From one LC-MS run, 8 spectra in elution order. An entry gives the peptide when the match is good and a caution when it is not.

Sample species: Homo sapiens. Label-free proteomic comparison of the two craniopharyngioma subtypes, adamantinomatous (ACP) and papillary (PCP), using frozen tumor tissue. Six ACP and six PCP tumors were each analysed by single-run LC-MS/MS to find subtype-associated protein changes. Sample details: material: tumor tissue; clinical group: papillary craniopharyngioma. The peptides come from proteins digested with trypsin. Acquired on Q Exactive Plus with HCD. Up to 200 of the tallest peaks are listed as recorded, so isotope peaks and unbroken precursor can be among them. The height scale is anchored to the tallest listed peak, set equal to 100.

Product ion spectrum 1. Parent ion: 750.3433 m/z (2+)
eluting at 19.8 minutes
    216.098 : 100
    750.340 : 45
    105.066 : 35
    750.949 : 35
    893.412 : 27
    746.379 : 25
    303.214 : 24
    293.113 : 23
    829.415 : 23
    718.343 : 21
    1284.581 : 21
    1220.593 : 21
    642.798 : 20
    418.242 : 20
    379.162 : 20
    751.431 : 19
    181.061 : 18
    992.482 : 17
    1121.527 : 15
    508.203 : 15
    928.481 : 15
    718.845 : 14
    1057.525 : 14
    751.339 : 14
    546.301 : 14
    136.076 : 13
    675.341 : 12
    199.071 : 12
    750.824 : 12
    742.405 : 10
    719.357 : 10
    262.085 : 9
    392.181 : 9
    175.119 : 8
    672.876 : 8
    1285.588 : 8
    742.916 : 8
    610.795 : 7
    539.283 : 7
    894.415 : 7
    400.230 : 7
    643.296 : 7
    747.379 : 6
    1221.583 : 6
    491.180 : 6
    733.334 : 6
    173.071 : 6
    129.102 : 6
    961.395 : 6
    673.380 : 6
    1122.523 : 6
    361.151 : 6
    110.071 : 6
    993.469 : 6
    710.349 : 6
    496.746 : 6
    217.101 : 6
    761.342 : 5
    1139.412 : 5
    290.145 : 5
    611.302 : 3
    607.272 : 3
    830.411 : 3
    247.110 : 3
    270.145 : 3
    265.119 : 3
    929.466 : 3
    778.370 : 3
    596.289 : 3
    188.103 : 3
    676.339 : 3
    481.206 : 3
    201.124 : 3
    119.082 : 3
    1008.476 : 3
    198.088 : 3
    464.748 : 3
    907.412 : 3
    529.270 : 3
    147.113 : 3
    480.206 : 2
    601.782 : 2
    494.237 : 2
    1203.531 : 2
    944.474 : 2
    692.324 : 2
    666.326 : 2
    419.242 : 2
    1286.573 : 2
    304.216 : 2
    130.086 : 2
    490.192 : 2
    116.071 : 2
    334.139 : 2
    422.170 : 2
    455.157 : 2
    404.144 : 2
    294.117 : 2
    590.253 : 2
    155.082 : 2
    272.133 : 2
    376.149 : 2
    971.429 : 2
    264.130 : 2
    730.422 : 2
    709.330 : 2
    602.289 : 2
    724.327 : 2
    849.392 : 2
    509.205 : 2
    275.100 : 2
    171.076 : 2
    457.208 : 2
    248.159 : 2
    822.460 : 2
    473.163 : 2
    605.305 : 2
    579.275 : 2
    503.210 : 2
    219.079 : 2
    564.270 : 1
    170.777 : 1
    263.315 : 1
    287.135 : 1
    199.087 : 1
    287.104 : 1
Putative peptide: SQYEVM[+15.9949]AEQN[+0.9840]RK
Match probability: 0.95
Mass error: -0.1 ppm; Share of listed intensity explained: 67%; Precursor neutral mass: 1498.672 Da
Assigned peaks:
y1-H2O	129.10
y1-NH3	130.09
Imm-Y	136.08
y1	147.11
a2	188.10
b2-H2O	198.09
b2-NH3	199.07
b2	216.10
b2 M+1	217.10
internal M[+15.9949]A	219.08
internal VM[+15.9949]	247.11
internal YE-CO	265.12
internal N[+0.9840]R	272.13
internal YE-H2O	275.10
internal YE	293.11
internal YE M+1	294.12
y2	303.21
y2 M+1	304.22
b3-H2O	361.15
b3	379.16
internal YEV	392.18
y3-H2O	400.23
y3	418.24
y3 M+1	419.24
y8-CH4SO^2+	464.75
a4	480.21
b4-H2O	490.19
b4-NH3	491.18
y8^2+	496.75
b4	508.20
b4 M+1	509.21
y4-NH3	529.27
y4	546.30
a5	579.28
b5	607.27
y10-CH4SO^2+	610.80
y10-CH4SO^2+ M+1	611.30
y10^2+	642.80
y10^2+ M+1	643.30
y5	675.34
y5 M+1	676.34
precursor-CH4SO^2+	718.34
precursor-CH4SO^2+ M+1	718.85
y6	746.38
y6 M+1	747.38
precursor^2+	750.34
b7-CH4SO	761.34
y7-CH4SO	829.42
y7-CH4SO M+1	830.41
y7	893.41
y7 M+1	894.42
y8-CH4SO	928.48
y8	992.48
y9-CH4SO	1057.53
y9	1121.53
y9 M+1	1122.52
y10-CH4SO	1220.59
y10	1284.58
y10 M+1	1285.59

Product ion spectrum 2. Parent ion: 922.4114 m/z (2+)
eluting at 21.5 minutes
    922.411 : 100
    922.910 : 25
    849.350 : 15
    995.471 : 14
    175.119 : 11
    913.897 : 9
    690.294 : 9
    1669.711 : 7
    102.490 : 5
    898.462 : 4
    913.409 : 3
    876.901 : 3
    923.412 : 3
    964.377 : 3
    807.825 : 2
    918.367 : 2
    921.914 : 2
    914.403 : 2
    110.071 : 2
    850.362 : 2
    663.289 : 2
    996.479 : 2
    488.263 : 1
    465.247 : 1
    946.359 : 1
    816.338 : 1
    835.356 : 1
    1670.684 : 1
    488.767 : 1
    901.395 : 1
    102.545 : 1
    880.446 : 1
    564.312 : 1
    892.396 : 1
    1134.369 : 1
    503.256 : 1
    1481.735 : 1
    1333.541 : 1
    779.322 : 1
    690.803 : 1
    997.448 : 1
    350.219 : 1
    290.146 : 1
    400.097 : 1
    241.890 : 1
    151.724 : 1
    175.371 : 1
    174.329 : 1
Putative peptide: VIHDVC[+57.0215]RN[+0.9840]GEC[+57.0215]VNDR
Match probability: 0.99
Mass error: -1.0 ppm; Share of listed intensity explained: 88%; Precursor neutral mass: 1842.808 Da
Assigned peaks:
Imm-H	110.07
y1	175.12
y2	290.15
b3	350.22
b4	465.25
y4	503.26
b5	564.31
y5	663.29
y11^2+	690.29
y13-NH3^2+	807.83
y13^2+	816.34
b14^2+	835.36
y7	849.35
b7	880.45
precursor-H2O^2+	913.41
precursor-NH3^2+	913.90
precursor-NH3^2+ M+1	914.40
precursor^2+	922.41
precursor^2+ M+1	922.91
precursor^2+ M+2	923.41
y8-H2O	946.36
y8	964.38
b8	995.47
b8 M+1	996.48
b14	1669.71

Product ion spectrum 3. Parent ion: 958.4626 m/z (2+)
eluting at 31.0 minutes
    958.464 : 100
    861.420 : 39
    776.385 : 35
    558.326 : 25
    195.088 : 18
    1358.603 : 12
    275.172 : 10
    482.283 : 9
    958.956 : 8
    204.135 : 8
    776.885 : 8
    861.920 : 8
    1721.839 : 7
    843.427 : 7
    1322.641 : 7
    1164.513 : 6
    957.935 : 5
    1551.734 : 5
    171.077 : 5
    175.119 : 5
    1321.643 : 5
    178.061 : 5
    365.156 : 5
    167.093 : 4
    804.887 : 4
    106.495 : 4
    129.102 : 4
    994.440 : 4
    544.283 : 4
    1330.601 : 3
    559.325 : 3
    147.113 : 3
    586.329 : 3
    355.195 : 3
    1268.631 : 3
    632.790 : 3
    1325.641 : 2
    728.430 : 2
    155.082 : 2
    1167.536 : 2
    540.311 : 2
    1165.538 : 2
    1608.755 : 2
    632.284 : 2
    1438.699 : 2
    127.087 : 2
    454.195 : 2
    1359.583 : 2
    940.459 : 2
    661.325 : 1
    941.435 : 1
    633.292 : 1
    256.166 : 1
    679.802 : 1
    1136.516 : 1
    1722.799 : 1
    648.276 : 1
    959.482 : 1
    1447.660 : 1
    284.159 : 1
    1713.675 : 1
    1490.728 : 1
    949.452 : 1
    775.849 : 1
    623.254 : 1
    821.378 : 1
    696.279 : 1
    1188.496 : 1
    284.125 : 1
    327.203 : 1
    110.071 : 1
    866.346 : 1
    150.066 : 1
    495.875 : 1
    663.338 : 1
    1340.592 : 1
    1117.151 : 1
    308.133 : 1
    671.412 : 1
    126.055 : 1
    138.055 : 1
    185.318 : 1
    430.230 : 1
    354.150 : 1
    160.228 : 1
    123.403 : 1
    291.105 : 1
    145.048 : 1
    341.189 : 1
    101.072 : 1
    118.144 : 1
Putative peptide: GHP[+15.9949]GP[+15.9949]P[+15.9949]GP[+15.9949]P[+15.9949]GEQGLP[+15.9949]GLAGK
Match probability: 0.75
Runners-up: another sequence or form (confidence 0.25)
Precursor neutral mass: 1914.911 Da
Assigned peaks:
Imm-Q	101.07
Imm-H	110.07
y1-H2O	129.10
y1	147.11
a2	167.09
internal P[+15.9949]G	171.08
b2	195.09
y2	204.14
y3	275.17
internal P[+15.9949]GP[+15.9949]	284.13
internal GLP[+15.9949]	284.16
b3	308.13
internal P[+15.9949]GLA	355.20
b4	365.16
internal P[+15.9949]GP[+15.9949]P[+15.9949]G	454.20
y6	558.33
y6 M+1	559.33
b13^2+	623.25
b7	648.28
y14^2+	663.34
y7	671.41
b14^2+	679.80
y8	728.43
y16^2+	776.39
y16^2+ M+1	776.89
y17^2+	804.89
b17^2+	821.38
y18^2+	861.42
y18^2+ M+1	861.92
precursor-H2O^2+	949.45
precursor^2+	958.46
b12	1188.50
y13	1268.63
a14	1330.60
b14-H2O	1340.59
b14	1358.60
y15	1438.70
y16	1551.73
y17	1608.76
y18	1721.84

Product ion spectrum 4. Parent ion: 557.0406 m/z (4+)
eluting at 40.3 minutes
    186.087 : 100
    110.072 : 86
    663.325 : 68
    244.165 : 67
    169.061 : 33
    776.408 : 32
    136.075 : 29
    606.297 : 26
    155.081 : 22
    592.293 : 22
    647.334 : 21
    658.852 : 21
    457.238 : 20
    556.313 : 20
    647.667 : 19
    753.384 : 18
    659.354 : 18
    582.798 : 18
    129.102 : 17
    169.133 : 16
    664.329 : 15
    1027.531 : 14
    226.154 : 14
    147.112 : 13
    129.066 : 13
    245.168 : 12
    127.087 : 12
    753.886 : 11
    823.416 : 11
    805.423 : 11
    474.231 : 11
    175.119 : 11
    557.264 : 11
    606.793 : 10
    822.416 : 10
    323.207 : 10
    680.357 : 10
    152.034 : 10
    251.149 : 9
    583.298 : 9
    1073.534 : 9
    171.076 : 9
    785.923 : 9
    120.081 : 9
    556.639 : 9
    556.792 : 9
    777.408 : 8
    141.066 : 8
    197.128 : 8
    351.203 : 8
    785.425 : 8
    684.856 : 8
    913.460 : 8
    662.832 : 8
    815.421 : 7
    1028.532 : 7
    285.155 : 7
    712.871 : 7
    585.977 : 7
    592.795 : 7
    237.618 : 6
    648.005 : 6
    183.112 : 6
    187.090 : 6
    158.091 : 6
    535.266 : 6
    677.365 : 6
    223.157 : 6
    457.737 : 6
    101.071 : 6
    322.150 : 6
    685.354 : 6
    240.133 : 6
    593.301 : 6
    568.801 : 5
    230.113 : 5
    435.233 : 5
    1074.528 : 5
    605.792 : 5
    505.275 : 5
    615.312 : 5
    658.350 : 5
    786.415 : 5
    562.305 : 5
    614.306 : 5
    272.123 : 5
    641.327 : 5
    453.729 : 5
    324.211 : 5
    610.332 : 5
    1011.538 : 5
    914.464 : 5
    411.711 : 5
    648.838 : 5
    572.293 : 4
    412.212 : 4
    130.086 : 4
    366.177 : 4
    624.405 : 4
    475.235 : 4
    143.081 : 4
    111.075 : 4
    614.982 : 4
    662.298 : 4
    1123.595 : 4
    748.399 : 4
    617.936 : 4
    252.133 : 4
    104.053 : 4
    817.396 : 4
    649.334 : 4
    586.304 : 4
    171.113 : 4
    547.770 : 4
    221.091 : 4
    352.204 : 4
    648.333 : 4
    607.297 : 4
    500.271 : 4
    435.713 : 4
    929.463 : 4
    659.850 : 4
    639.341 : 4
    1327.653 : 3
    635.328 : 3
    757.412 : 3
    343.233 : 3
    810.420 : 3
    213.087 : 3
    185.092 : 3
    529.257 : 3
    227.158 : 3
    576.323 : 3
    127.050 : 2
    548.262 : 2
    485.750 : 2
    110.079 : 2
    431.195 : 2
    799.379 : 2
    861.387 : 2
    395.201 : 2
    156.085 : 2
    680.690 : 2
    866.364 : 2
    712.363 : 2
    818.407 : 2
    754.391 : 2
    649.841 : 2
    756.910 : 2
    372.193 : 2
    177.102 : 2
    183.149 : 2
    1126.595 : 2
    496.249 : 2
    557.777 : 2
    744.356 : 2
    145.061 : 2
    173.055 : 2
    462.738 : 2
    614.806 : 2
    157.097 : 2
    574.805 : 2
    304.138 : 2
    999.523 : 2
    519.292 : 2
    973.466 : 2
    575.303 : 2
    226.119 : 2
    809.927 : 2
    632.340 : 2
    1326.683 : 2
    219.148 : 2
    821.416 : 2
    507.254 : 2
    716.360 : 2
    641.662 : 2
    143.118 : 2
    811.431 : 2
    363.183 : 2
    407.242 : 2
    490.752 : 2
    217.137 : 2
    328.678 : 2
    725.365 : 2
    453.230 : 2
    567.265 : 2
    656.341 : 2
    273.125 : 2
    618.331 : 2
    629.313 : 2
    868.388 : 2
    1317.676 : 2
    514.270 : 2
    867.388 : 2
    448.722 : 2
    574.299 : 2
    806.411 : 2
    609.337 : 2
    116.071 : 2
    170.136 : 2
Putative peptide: GQVPSHLHGSTPIHLGATAGMR isolated at M+1
Match probability: 0.99
Share of listed intensity explained: 47%; Precursor neutral mass: 2224.133 Da (M+1 peak)
Assigned peaks:
Imm-Q	101.07
Imm-M	104.05
Imm-H	110.07
Imm-H M+1	111.08
internal GS-H2O	127.05
internal GA	129.07
internal LG-CO	143.12
internal GS	145.06
internal PS-CO	157.10
a2	158.09
b2-NH3	169.06
internal VP-CO	169.13
internal VP-CO M+1	170.14
internal LG	171.11
y1	175.12
internal PS	185.09
b2	186.09
b2 M+1	187.09
internal VP	197.13
internal HL-CO	223.16
internal GAT	230.11
internal HL	251.15
b3	285.16
internal PSH-H2O	304.14
internal PSH	322.15
y3	363.18
internal LHGS	395.20
internal PSHL	435.23
b9-NH3^2+	448.72
b9^2+	457.24
b9^2+ M+1	457.74
y19^4+	485.75
y5	535.27
precursor^4+	556.79
y11^2+	562.31
internal PSHLH	572.29
y17^3+	585.98
b6	606.30
b6 M+1	607.30
y18^3+	614.98
y18^3+ M+1	615.31
internal PSHLHG	629.31
y19^3+	647.33
y19^3+ M+1	647.67
y19^3+ M+2	648.01
y19^3+ M+3	648.33
b13^2+	656.34
y7	663.33
y7 M+1	664.33
y20^3+	680.36
y20^3+ M+1	680.69
y14^2+	684.86
y14^2+ M+1	685.35
b14-NH3^2+	716.36
y15^2+	753.38
y15^2+ M+1	753.89
y15^2+ M+2	754.39
y8	776.41
y8 M+1	777.41
b16^2+	809.93
b9	913.46
b9 M+1	914.46
y11	1123.60

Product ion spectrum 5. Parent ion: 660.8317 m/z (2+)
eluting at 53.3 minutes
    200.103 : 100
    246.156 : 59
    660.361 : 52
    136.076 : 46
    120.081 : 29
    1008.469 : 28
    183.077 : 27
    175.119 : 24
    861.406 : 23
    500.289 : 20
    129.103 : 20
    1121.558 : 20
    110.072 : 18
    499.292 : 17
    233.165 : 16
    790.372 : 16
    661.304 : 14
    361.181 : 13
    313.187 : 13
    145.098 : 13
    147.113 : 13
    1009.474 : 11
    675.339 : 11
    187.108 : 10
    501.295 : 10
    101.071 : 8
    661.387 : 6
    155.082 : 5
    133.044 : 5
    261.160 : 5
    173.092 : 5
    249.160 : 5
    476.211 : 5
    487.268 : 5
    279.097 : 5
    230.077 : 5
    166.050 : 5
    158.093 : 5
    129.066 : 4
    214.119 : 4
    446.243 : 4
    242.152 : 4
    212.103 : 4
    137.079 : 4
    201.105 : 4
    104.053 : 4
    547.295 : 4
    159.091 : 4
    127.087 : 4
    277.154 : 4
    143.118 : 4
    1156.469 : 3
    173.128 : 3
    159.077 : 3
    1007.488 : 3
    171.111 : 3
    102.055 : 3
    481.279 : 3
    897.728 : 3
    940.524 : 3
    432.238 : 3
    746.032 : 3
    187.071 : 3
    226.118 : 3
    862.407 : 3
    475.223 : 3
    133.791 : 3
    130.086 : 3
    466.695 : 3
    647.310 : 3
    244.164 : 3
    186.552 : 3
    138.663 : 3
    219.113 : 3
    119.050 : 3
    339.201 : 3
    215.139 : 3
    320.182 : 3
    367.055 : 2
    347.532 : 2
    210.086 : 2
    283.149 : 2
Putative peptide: AQIFANTVDN[+0.9840]AR
Match probability: 0.98
Mass error: +1.4 ppm; Share of listed intensity explained: 51%; Precursor neutral mass: 1319.649 Da
Assigned peaks:
Imm-Q	101.07
Imm-F	120.08
y1-NH3	158.09
internal N[+0.9840]A-CO	159.08
y1	175.12
b2-NH3	183.08
internal N[+0.9840]A	187.07
b2	200.10
b2 M+1	201.11
internal FA	219.11
internal IF-CO	233.17
internal QI	242.15
y2	246.16
internal IF	261.16
b3	313.19
y3	361.18
internal IFAN	446.24
y4	476.21
y7	790.37
y8	861.41
y8 M+1	862.41
y9	1008.47
y9 M+1	1009.47
y10	1121.56

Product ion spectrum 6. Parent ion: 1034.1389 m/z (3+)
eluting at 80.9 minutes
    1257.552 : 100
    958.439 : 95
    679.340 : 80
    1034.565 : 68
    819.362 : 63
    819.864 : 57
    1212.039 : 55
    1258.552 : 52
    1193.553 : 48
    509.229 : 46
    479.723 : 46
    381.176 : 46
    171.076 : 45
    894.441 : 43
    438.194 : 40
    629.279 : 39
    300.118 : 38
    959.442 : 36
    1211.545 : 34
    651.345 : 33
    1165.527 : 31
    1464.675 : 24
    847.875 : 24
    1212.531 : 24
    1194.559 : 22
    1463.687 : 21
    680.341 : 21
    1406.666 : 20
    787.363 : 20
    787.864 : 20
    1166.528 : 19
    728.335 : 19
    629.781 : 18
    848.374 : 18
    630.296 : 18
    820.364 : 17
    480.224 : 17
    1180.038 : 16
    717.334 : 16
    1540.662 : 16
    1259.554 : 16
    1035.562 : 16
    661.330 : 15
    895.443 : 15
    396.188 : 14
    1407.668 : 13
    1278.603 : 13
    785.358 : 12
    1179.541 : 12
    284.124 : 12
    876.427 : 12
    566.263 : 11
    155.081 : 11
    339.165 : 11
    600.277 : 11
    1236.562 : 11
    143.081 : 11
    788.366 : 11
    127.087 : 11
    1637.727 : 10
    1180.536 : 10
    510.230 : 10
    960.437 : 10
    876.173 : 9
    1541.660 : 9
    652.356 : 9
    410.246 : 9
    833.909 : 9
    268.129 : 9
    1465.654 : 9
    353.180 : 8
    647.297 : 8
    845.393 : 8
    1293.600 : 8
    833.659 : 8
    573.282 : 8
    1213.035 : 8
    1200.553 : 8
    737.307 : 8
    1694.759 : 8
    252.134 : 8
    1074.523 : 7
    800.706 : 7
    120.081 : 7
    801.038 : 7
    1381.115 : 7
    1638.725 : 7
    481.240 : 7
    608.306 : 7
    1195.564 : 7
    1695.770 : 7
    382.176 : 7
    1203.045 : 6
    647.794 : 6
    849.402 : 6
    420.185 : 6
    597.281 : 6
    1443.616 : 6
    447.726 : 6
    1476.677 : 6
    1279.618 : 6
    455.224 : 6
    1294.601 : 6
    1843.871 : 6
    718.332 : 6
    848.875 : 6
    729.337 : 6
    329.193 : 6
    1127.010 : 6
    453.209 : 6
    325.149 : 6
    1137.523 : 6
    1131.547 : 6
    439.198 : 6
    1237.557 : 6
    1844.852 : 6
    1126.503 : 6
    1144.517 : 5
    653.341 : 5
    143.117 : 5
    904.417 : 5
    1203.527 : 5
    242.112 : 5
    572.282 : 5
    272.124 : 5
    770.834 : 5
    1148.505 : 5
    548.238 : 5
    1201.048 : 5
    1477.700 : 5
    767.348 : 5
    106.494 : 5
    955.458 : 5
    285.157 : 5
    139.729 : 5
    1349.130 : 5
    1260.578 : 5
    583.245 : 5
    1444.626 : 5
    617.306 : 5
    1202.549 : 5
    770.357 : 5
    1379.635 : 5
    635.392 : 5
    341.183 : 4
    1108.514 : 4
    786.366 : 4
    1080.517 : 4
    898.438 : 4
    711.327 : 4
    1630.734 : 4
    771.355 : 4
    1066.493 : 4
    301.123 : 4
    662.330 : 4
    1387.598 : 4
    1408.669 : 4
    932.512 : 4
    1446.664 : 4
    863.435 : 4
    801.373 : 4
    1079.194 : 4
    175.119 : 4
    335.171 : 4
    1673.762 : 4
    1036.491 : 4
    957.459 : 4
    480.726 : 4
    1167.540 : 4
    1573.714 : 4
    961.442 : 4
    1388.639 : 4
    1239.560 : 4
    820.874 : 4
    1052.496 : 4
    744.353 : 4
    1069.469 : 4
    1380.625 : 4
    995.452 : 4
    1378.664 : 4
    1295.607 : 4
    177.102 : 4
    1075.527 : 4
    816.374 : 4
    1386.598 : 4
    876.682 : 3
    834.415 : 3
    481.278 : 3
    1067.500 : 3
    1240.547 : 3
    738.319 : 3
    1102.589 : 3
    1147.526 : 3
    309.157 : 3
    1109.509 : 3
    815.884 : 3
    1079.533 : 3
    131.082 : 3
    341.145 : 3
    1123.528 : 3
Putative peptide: GLP[+15.9949]GPP[+15.9949]GAP[+15.9949]GPQGFQGPPGEP[+15.9949]GEP[+15.9949]GASGP[+15.9949]MGPR
Match probability: 0.55
Runners-up: GLPGP[+15.9949]P[+15.9949]GAP[+15.9949]GPQGFQGPPGEP[+15.9949]GEP[+15.9949]GASGPM[+15.9949]GPR (confidence 0.10); another sequence or form (confidence 0.35)
The peaks do not settle the modification site.
Precursor neutral mass: 3099.395 Da
Assigned peaks for the first candidate:
Imm-F	120.08
internal GP-CO	127.09
internal P[+15.9949]G-CO	143.08
a2	143.12
internal GP	155.08
internal P[+15.9949]G	171.08
y1	175.12
internal P[+15.9949]GA	242.11
internal GPP	252.13
internal P[+15.9949]GP	268.13
internal PGE	284.12
internal GEP[+15.9949]	300.12
internal GEP[+15.9949] M+1	301.12
internal GPPG	309.16
internal GPP[+15.9949]G	325.15
y3	329.19
internal PP[+15.9949]GA	339.17
b4	341.18
internal P[+15.9949]GPP[+15.9949]	381.18
internal P[+15.9949]GPP[+15.9949] M+1	382.18
internal P[+15.9949]GPQ	396.19
internal P[+15.9949]GPQG	453.21
y10^2+	479.72
y10^2+ M+1	480.22
y10^2+ M+2	480.73
y5	573.28
internal P[+15.9949]GPQGF	600.28
b7	608.31
y13^2+	629.28
y13^2+ M+1	629.78
y6	630.30
a8	651.35
b8-H2O	661.33
b8-H2O M+1	662.33
b8	679.34
b8 M+1	680.34
y7	717.33
y7 M+1	718.33
y8-H2O	770.36
y16^2+	770.83
y8-H2O M+1	771.36
y17^2+	819.36
y17^2+ M+1	819.86
y17^2+ M+2	820.36
y17^2+ M+3	820.87
y9	845.39
y18^2+	847.88
y18^2+ M+1	848.37
y18^2+ M+2	848.88
b10	849.40
y10	958.44
y10 M+1	959.44
y10 M+2	960.44
y10 M+3	961.44
y11-H2O	1069.47
b12	1074.52
b12 M+1	1075.53
y23^2+	1126.50
y23^2+ M+1	1127.01
b13	1131.55
y12	1144.52
y25-H2O^2+	1202.55
y25-H2O^2+ M+1	1203.05
y25^2+	1211.55
y25^2+ M+1	1212.04
y25^2+ M+2	1212.53
y25^2+ M+3	1213.04
y13	1257.55
y13 M+1	1258.55
y13 M+2	1259.55
b14	1278.60
y14	1386.60
y14 M+1	1387.60
b15-H2O	1388.64
b15	1406.67
b15 M+1	1407.67
b15 M+2	1408.67
y15	1443.62
y15 M+1	1444.63
b16-NH3	1446.66
b16	1463.69
y31^2+	1465.65
y16	1540.66
y16 M+1	1541.66
y17	1637.73
y17 M+1	1638.73
y18	1694.76
y18 M+1	1695.77
b20	1843.87

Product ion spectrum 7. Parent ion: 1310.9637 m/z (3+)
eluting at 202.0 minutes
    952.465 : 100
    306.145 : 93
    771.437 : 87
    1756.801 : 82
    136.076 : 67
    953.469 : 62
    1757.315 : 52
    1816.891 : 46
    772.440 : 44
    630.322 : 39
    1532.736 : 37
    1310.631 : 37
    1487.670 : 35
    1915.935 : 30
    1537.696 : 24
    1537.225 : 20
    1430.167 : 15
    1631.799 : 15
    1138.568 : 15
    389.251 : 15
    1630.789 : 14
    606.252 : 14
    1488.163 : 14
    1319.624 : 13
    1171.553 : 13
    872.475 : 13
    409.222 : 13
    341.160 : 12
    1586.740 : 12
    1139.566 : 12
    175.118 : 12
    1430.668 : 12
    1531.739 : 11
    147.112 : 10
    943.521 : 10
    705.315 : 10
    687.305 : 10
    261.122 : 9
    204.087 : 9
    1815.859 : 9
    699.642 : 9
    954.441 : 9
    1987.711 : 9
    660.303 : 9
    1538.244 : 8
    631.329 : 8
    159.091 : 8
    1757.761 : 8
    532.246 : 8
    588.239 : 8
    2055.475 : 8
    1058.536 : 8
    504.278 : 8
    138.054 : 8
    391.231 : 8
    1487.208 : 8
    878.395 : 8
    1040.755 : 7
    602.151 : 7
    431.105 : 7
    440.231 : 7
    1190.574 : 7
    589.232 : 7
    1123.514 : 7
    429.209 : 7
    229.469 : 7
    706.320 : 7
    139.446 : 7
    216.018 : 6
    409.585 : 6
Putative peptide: AAYIPGWVVN[+0.9840]GEIEANPPRPEIDEDTQTTLEDFSR
Match probability: 0.90
Mass error: +2.5 ppm; Share of listed intensity explained: 39%; Precursor neutral mass: 3929.869 Da
Assigned peaks:
Imm-Y	136.08
Imm-W	159.09
y1	175.12
b3	306.15
internal PGW	341.16
y3	409.22
internal PGWV	440.23
b20-NH3^2+	1058.54
y19^2+	1123.51
y20-H2O^2+	1171.55
y25^2+	1430.17
y25^2+ M+1	1430.67
y26^2+	1487.67
y26^2+ M+1	1488.16
b28^2+	1532.74
y27^2+	1537.23
y28^2+	1586.74
b30-H2O^2+	1630.79
y31^2+	1756.80
y31^2+ M+1	1757.32

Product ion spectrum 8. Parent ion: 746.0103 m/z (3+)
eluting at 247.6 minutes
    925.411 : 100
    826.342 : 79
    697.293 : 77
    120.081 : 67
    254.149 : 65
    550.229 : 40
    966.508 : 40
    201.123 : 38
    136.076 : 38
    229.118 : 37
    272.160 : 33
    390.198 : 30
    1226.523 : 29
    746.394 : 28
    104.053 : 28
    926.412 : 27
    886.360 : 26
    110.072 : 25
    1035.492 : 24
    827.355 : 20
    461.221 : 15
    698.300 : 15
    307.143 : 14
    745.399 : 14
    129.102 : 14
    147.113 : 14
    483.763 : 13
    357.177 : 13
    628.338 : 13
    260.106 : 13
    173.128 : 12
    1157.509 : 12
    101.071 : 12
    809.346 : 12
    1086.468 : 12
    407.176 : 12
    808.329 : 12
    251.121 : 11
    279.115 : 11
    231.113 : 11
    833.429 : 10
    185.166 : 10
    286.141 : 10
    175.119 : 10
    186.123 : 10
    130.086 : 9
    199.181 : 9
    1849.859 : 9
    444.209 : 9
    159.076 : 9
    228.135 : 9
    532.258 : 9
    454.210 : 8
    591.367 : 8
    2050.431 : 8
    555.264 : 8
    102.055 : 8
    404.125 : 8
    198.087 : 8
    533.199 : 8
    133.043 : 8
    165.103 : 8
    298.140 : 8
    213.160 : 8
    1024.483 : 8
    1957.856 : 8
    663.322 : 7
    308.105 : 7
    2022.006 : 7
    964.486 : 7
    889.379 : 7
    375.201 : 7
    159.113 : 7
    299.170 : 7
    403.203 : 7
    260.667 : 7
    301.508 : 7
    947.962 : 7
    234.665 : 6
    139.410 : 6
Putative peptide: ASIMFMQSIDSVVEFC[+57.0215]NEK isolated at M+1
Match probability: 0.99
Share of listed intensity explained: 61%; Precursor neutral mass: 2235.009 Da (M+1 peak)
Assigned peaks:
Imm-Q	101.07
Imm-E	102.06
Imm-M	104.05
Imm-F	120.08
y1-H2O	129.10
y1-NH3	130.09
Imm-C(cam)	133.04
y1	147.11
b2	159.08
internal SI-CO	173.13
internal SI	201.12
internal ID	229.12
internal MF-CO	251.12
b3-H2O	254.15
internal MQ	260.11
b3	272.16
internal MF	279.12
internal FC[+57.0215]	308.11
y3	390.20
b4	403.20
internal C[+57.0215]NE	404.13
internal FMQ	407.18
internal QSID	444.21
y7-H2O^2+	454.21
b5-H2O	532.26
y4-NH3	533.20
y4	550.23
y5	697.29
y5 M+1	698.30
y6-H2O	808.33
y6	826.34
y7	925.41
y7 M+1	926.41
y8	1024.48
y10	1226.52